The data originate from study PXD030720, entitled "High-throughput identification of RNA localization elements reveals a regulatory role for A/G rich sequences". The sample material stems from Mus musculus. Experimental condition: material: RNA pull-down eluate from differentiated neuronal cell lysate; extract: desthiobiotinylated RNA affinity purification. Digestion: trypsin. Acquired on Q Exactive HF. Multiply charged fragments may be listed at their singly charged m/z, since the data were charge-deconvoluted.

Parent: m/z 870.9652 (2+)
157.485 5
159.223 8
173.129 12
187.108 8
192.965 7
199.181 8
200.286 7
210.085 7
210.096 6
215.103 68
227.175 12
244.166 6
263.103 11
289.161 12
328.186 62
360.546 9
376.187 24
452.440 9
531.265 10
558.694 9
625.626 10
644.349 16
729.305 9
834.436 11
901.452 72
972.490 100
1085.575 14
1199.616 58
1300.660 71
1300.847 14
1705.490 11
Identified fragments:
289.16	y2 +NR
531.27	y4 +QN
644.35	y5 +L
901.45	y7 +EQ
972.49	y8 +A
1085.58	y9 +L
1199.62	y10 +N
1300.66	y11 +T
215.10	b2 +DV
328.19	b3 +I
187.11	a2
199.18	int. IL-CO
227.18	int. IL
Candidate peptides:
  DVILTNLAEQLQNNR - high
PTMs: none; Formula: C73H125N23O26; Calculated mass: 1739.9166 Da; Matched intensity: 74%; Backbone bonds with an ion: 10 of 14; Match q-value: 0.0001; Source protein: HECT domain E3 ubiquitin protein ligase 4 (Hectd4, E9Q2E4); Residues: 812-826; Precursor neutral mass: 1739.916 Da; Order taken from the database: D1-V2, E9-Q10, Q12-N13, N14-R15